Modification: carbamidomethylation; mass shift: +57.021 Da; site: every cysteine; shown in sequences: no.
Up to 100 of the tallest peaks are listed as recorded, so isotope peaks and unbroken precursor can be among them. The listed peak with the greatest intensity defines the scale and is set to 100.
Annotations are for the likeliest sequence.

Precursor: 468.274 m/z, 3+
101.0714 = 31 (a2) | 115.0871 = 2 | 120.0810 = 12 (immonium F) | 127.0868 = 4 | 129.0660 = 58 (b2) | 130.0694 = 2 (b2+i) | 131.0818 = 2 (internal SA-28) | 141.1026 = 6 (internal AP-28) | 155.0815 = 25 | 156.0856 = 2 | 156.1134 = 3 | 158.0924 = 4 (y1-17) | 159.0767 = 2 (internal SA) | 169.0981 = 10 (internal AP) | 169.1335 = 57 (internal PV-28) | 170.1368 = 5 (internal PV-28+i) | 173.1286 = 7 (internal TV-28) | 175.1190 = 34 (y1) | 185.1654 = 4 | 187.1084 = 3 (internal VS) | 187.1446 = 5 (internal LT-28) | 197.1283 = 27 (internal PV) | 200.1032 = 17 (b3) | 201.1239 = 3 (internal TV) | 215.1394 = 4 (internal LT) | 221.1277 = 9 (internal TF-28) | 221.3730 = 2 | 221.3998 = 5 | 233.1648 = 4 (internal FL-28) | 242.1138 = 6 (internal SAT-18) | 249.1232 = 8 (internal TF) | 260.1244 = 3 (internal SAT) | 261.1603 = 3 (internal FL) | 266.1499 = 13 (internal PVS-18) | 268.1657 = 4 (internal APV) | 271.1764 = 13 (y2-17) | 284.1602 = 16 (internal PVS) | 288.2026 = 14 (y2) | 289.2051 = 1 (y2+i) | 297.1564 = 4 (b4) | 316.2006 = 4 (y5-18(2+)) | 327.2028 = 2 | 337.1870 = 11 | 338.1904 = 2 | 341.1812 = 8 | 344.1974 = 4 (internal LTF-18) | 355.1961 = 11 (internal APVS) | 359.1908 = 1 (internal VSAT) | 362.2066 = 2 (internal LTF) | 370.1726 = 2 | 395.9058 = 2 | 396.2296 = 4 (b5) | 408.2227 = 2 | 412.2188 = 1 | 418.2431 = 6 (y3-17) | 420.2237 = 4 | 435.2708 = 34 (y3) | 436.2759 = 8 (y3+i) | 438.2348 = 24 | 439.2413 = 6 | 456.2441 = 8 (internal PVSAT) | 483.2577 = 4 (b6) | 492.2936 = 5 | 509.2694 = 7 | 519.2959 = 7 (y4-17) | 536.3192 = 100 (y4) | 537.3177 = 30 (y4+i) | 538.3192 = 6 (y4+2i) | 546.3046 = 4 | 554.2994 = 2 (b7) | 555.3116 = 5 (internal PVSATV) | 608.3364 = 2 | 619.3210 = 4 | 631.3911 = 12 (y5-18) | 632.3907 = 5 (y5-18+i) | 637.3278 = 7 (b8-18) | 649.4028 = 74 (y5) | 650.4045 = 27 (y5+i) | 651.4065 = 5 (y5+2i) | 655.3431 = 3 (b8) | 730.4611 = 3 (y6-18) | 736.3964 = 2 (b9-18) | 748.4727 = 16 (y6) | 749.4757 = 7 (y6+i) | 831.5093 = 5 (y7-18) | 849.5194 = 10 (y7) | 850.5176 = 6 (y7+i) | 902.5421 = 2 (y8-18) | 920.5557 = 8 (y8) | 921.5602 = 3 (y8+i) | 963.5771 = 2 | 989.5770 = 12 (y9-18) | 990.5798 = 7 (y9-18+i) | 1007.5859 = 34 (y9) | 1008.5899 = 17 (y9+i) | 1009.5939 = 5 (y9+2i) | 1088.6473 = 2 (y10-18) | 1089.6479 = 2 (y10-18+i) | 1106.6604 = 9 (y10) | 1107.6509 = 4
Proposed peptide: GAAPVSATVLTFLR, 99%
Elemental formula: C64H107N17O18; Theoretical neutral mass: 1401.7980 Da; Cleavages seen: 12 of 13; From protein: Long-chain-fatty-acid--CoA ligase 1 (ACSL1, P33121); Organism: Homo sapiens; Stretches of unproven order: G1-A2

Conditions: The sample was obtained from Homo sapiens. Sample details: material: liver tissue; method: LC-MS/MS, Q Exactive HF. Precursor fragmentation: HCD.